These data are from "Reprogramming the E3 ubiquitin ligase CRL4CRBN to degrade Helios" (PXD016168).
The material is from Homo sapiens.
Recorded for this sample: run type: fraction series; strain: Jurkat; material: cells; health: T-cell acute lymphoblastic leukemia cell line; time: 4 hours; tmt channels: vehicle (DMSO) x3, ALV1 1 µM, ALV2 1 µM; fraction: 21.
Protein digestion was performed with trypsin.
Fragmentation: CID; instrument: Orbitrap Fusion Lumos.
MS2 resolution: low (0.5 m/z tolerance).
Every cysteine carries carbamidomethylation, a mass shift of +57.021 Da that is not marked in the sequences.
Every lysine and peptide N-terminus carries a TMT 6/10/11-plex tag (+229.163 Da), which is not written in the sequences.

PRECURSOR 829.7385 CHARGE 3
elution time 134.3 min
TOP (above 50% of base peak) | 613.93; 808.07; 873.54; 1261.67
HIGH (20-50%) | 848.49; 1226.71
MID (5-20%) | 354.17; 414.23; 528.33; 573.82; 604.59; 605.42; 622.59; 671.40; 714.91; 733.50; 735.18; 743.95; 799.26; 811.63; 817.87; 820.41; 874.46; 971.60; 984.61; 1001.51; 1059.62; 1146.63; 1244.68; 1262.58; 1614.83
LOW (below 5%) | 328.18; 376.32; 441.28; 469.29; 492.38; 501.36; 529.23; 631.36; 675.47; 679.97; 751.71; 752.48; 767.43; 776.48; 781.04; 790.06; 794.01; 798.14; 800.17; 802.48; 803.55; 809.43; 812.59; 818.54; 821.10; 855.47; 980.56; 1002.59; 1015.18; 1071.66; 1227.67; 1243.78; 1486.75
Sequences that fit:
1. VFQEDPNSDPQQPTFSLTAH (almost certain, 99%)
Modified residues: only the fixed ones
Chemical formula: C107[13C]4H164N27[15N]O37
Theoretical neutral mass: 2486.1917 Da
Precursor error: +0.8 ppm
Explained intensity: 82%
Cleavages seen: 14 of 19
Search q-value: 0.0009
From protein: Probable cytosolic iron-sulfur protein assembly protein CIAO1 (CIAO1, O76071)
Residues: 278-297
Organism: Homo sapiens
Residues whose order the peaks leave open: V1-Q3, P6-N7, T18-H20
Peak assignments: 328.18 y(3), 441.28 y(4), 501.36 y(9)²⁺, 528.33 y(5), 529.23 y(5) isotope, 604.59 b(3), 613.93 y(11)²⁺, 671.40 y(12)²⁺, 675.47 y(6), 679.97 b(10)²⁺, 714.91 y(13)²⁺, 733.50 b(4), 743.95 b(11)²⁺, 776.48 y(7), 799.26 b(12)-H2O²⁺, 808.07 b(12)²⁺, 811.63 y(15)-H2O²⁺, 848.49 b(5), 855.47 y(8)-H2O, 873.54 y(8), 874.46 y(8) isotope, 971.60 b(15)-H2O²⁺, 980.56 b(15)²⁺, 984.61 y(9)-NH3, 1001.51 y(9), 1002.59 y(9) isotope, 1015.18 b(16)-H2O²⁺, 1059.62 b(7), 1146.63 b(8), 1226.71 y(11), 1227.67 y(11) isotope, 1244.68 b(9)-NH3, 1261.67 b(9), 1262.58 b(9) isotope, 1486.75 b(11), 1614.83 b(12)